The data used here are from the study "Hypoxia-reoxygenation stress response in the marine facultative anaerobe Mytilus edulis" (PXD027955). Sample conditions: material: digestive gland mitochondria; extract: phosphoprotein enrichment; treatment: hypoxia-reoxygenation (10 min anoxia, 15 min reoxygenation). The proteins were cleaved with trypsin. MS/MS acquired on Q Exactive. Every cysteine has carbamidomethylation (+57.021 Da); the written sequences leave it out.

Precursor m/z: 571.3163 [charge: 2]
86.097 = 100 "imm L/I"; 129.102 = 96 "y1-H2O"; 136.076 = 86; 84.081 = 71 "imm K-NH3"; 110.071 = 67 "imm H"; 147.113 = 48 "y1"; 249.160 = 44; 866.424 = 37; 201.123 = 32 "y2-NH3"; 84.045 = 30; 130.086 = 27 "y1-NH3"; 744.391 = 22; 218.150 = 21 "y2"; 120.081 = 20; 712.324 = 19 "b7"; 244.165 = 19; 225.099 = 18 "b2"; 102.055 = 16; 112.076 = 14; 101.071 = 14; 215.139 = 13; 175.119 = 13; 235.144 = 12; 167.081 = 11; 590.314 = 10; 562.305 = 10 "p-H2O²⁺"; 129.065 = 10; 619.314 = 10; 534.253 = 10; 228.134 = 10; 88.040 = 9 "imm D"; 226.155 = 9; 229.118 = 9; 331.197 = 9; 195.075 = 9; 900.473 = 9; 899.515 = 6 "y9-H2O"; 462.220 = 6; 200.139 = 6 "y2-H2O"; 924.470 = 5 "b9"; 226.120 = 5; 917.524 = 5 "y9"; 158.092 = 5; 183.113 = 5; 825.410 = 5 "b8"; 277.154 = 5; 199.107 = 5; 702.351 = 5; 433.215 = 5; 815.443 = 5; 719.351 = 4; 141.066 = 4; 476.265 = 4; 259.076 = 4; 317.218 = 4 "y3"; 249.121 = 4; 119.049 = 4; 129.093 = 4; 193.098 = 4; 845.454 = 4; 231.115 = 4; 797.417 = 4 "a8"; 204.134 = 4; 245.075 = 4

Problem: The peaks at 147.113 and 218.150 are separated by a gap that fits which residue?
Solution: The peaks are 71.037 apart, matching alanine (A) with residue mass 71.037.

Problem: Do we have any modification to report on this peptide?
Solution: No modifications to list.

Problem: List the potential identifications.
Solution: HSTTGLDIVAK (prob. 0.99)